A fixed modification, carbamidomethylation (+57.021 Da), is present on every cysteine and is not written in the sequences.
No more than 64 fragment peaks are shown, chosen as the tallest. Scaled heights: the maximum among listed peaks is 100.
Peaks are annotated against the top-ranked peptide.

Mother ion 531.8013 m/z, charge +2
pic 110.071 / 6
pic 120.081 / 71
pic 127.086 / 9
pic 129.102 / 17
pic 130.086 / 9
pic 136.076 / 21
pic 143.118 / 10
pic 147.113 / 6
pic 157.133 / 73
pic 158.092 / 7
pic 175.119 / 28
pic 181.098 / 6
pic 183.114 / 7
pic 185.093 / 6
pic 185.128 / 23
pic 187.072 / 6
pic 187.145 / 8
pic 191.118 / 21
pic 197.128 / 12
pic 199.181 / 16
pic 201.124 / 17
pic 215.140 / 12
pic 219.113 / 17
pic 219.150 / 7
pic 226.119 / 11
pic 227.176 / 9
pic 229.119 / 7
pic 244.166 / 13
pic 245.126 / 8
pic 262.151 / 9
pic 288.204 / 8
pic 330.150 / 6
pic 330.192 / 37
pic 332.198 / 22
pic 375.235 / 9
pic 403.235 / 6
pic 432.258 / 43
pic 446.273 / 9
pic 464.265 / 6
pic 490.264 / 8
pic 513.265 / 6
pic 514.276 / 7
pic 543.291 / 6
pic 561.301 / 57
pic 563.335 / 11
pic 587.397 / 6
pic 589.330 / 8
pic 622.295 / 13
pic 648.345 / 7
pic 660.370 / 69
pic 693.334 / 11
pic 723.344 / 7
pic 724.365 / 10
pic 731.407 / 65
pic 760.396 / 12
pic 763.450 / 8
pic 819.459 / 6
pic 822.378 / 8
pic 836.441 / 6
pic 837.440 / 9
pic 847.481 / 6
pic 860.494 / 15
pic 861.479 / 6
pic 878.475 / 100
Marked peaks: 175.119 = y1, 262.151 = y2, 375.235 = y3, 432.258 = y4, 561.301 = y5, 660.370 = y6, 731.407 = y7, 878.475 = y8, 185.128 = b2, 332.198 = b3, 403.235 = b4, 158.092 = y1-NH3, 245.126 = y2-NH3, 543.291 = y5-H2O, 157.133 = a2, 183.114 = IS-H2O internal, 187.072 = EG internal, 191.118 = FA-CO internal, 201.124 = IS internal, 219.113 = FA internal, 229.119 = VE internal, 120.081 = Imm-F
Proposed peptide: AIFAVEGISR (almost certain, 99%)
Formula: C48H79N13O14
Calculated monoisotopic mass: 1061.5869 Da
Bonds covered: 8 of 9
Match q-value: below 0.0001
Protein: Siderophore exporter MmpL5 (mmpL5, P9WJV1)
Position in protein: 471-480
Protein's organism: Mycobacterium tuberculosis

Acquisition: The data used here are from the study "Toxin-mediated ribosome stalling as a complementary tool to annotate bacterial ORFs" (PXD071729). The sample was obtained from Mycobacterium tuberculosis H37Rv. Enzyme: trypsin. Spectra from Orbitrap Eclipse.